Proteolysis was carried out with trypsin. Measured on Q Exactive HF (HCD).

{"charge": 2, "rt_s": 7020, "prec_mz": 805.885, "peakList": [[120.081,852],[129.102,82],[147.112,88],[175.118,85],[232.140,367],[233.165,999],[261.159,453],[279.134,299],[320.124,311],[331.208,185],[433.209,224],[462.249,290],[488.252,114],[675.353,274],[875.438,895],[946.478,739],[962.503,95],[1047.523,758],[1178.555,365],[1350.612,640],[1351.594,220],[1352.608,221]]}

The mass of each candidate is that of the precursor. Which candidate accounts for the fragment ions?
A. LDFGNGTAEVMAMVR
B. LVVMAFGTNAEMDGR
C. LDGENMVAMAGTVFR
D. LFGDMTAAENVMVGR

D, LFGDMTAAENVMVGR.

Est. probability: 0.99
Interpreted peaks: 175.118 = y1 | 232.140 = y2 | 331.208 = y3 | 462.249 = y4 | 675.353 = y6 | 875.438 = y8 | 946.478 = y9 | 1047.523 = y10 | 1178.555 = y11 | 1350.612 = y13 | 261.159 = b2 | 433.209 = b4 | 233.165 = a2 | 320.124 = int(FGD) | 120.081 = imm F